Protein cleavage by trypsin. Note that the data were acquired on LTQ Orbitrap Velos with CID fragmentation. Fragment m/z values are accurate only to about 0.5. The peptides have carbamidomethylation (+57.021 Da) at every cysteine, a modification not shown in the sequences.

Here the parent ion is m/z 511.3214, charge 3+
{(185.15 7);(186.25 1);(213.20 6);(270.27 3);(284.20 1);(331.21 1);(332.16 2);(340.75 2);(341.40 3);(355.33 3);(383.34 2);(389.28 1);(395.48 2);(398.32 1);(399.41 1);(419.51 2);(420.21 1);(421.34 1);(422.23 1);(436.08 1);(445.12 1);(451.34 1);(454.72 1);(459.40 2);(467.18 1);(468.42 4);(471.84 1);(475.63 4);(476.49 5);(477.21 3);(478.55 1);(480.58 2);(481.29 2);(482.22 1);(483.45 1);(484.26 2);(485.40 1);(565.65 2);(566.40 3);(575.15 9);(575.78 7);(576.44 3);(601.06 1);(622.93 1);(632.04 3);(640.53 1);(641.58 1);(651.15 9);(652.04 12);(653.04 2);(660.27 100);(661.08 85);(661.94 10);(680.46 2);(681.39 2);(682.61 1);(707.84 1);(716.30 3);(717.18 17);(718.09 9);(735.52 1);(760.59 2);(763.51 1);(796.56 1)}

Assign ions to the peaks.
185.15: a2
213.20: b2
355.33: a4
383.34: b4
468.42: a5
575.15: y10++
632.04: y11++
660.27: y12++
680.46: y5
717.18: y13++

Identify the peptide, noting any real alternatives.
1. VLGLLGALDPYK(+4.03)HK(+4.03) 0.99

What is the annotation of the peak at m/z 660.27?
At m/z 660.27: y12++, corresponding to the last 12 residues (GLLGALDPYKHK), charge 2+.

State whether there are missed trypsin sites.
No site was missed.